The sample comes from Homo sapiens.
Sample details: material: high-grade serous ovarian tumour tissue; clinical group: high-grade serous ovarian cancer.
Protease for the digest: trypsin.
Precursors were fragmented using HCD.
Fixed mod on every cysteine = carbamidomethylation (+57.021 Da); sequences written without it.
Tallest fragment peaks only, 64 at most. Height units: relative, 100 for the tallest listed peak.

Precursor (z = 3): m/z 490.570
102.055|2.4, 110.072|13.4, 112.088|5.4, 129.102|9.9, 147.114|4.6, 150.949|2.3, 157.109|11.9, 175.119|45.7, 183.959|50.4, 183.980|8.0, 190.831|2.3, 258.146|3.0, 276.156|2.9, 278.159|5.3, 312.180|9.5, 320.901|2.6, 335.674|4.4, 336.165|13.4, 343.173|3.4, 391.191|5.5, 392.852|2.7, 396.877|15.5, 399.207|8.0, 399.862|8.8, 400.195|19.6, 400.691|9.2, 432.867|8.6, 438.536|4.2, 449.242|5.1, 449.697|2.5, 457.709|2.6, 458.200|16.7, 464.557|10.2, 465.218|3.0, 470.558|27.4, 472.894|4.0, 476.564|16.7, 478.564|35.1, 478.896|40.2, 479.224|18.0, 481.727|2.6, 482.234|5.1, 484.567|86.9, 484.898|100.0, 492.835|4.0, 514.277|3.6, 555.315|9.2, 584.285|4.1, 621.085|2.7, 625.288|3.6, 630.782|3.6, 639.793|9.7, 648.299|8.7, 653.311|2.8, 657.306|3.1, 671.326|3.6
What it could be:
1) RGEGRDEDRSHR (confidence 99%)
Modified residues: none | Molecular formula: C55H92N26O22 | Monoisotopic mass: 1468.6879 Da | Matched intensity: 56% | Bond coverage: 10 of 11 | Measured neutral mass: 1468.688 Da | Order not shown by the fragments: G2-E3
Peak labels:
102.055|2.4 = imm E, 110.072|13.4 = imm H, 112.088|5.4 = imm R-NH3, 129.102|9.9 = none, 147.114|4.6 = none, 150.949|2.3 = none, 157.109|11.9 = y1-H2O, 175.119|45.7 = y1, 183.959|50.4 = none, 183.980|8.0 = none, 190.831|2.3 = none, 258.146|3.0 = none, 276.156|2.9 = none, 278.159|5.3 = y4++, 312.180|9.5 = y2, 320.901|2.6 = none, 335.674|4.4 = y5++, 336.165|13.4 = b6++, 343.173|3.4 = b3, 391.191|5.5 = y6-H2O++, 392.852|2.7 = none, 396.877|15.5 = none, 399.207|8.0 = y3, 399.862|8.8 = none, 400.195|19.6 = b4, 400.691|9.2 = b7++, 432.867|8.6 = none, 438.536|4.2 = y11+++, 449.242|5.1 = none, 449.697|2.5 = none, 457.709|2.6 = y7++, 458.200|16.7 = b8++, 464.557|10.2 = none, 465.218|3.0 = none, 470.558|27.4 = none, 472.894|4.0 = none, 476.564|16.7 = none, 478.564|35.1 = none, 478.896|40.2 = none, 479.224|18.0 = none, 481.727|2.6 = none, 482.234|5.1 = none, 484.567|86.9 = parent-H2O+++, 484.898|100.0 = parent-NH3+++, 492.835|4.0 = none, 514.277|3.6 = none, 555.315|9.2 = y4, 584.285|4.1 = none, 621.085|2.7 = none, 625.288|3.6 = none, 630.782|3.6 = none, 639.793|9.7 = b11-NH3++, 648.299|8.7 = b11++, 653.311|2.8 = b6-H2O, 657.306|3.1 = y11++, 671.326|3.6 = b6